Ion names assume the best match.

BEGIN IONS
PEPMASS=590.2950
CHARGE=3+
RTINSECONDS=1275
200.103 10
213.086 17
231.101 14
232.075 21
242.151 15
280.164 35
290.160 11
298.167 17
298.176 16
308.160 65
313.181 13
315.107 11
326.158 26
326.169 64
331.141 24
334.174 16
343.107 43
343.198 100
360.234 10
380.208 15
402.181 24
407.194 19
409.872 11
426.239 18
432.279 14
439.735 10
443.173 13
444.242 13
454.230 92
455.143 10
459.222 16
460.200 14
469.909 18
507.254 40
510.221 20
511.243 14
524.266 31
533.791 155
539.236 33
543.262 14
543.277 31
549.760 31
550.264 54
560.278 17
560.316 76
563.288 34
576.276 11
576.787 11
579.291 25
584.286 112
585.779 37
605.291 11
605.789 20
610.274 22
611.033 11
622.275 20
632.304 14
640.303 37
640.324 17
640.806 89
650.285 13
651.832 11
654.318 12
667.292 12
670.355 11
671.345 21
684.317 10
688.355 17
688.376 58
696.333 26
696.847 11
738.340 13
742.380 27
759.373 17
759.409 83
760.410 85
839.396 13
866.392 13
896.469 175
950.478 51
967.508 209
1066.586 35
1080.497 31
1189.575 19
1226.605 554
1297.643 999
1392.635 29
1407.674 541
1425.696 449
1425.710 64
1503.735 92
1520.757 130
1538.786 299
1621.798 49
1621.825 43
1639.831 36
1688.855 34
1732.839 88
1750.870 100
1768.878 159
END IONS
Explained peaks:
360.234,y3 +GRK
560.316,y5 +EA
688.376,y6 +Q
759.409,y7 +A
380.208,y7++
896.469,y8 +H
967.508,y9 +A
1066.586,y10 +V
533.791,y10++
1226.605,y11 +C[Carbamidomethyl]
1297.643,y12 +A
1425.696,y13 +Q
1538.786,y14 +L
1639.831,y15 +T
231.101,b2 +ET
543.277,b5 +LQA
605.291,b11++
670.355,y6-H2O
671.345,y6-NH3
742.380,y7-NH3
439.735,y8-H2O++
950.478,y9-NH3
640.324,y12-H2O++
640.806,y12-NH3++
1621.825,y15-H2O
213.086,b2-H2O
326.169,b3-H2O
454.230,b4-H2O
1392.635,b13-NH3
584.286,prec-H2O+++
1768.878,prec
200.103,QA internal
232.075,AC[Carbamidomethyl] internal
242.151,LQ internal
331.141,AC[Carbamidomethyl]V internal
343.198,TLQ internal
402.181,AC[Carbamidomethyl]VA internal
Sequences that fit:
  ETLQAC[Carbamidomethyl]VAHAQEAGRK, probability 99%
PTMs: carbamidomethylation on C6 | Chemical formula: C72H121N25O25S | Calculated monoisotopic mass: 1767.8686 Da | Protein match: PTS system, IIA component (CCNA_00240, A0A0H3C6B5) | Precursor neutral mass: 1767.863 Da | Residues whose order the peaks leave open: E12-A13, G14-K16

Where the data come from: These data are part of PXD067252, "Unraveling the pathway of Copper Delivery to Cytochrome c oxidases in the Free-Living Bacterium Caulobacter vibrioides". Species: Caulobacter vibrioides NA1000. Conditions of this sample: strain: NA1000; material: whole cells. The digest was prepared with trypsin. Which instrument? timsTOF Pro.